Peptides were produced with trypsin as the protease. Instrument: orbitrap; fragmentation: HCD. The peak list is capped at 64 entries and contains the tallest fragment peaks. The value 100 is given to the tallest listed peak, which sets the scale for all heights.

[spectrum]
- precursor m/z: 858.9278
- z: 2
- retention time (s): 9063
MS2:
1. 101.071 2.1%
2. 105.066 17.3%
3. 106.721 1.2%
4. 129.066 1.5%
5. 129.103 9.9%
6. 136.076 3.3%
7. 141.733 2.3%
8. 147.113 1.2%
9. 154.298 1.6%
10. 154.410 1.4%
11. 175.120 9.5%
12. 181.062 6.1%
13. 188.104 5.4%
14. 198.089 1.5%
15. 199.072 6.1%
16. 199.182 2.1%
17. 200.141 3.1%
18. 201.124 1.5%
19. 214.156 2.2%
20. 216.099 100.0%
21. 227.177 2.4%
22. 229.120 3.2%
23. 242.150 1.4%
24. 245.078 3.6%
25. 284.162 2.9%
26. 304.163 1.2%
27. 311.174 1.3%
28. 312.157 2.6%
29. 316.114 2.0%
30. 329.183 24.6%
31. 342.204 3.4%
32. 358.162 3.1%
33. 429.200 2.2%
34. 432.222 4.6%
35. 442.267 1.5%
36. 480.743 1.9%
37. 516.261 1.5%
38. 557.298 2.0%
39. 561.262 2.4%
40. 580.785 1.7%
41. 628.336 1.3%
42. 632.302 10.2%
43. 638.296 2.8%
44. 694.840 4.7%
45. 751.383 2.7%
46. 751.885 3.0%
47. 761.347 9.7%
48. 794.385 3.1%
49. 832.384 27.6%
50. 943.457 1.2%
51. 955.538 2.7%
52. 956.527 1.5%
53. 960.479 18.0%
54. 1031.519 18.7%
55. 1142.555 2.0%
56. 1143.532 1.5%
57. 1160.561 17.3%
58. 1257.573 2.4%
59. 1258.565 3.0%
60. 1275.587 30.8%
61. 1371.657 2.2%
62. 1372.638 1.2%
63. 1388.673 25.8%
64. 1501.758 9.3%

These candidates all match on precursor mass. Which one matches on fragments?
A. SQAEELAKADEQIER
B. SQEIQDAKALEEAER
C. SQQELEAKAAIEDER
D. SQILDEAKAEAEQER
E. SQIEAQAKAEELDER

SQILDEAKAEAEQER, listed as D. Looking at matched b and y ions, we get 5 for A, 5 for B, 5 for C, 23 for D and 8 for E.

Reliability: 0.99
Peak labels: 175.120 (y(1)), 304.163 (y(2)), 432.222 (y(3)), 561.262 (y(4)), 632.302 (y(5)), 761.347 (y(6)), 832.384 (y(7)), 960.479 (y(8)), 480.743 (y(8)(2+)), 1031.519 (y(9)), 516.261 (y(9)(2+)), 1160.561 (y(10)), 580.785 (y(10)(2+)), 1275.587 (y(11)), 638.296 (y(11)(2+)), 1388.673 (y(12)), 694.840 (y(12)(2+)), 1501.758 (y(13)), 751.383 (y(13)(2+)), 216.099 (b(2)), 329.183 (b(3)), 442.267 (b(4)), 557.298 (b(5)), 943.457 (y(8)-NH3), 1142.555 (y(10)-H2O), 1143.532 (y(10)-NH3), 1257.573 (y(11)-H2O), 1258.565 (y(11)-NH3), 1371.657 (y(12)-NH3), 198.089 (b(2)-H2O), 199.072 (b(2)-NH3), 311.174 (b(3)-H2O), 312.157 (b(3)-NH3), 188.104 (a(2)), 199.182 (internal IL-CO), 200.141 (internal AK), 201.124 (internal LD-CO), 214.156 (internal QI-CO), 227.177 (internal IL), 229.120 (internal LD), 242.150 (internal QI), 245.078 (internal DE), 316.114 (internal DEA), 342.204 (internal ILD), 358.162 (internal LDE), 429.200 (internal LDEA), 101.071 (imm. Q), 751.885 (y(13)(2+) isotope)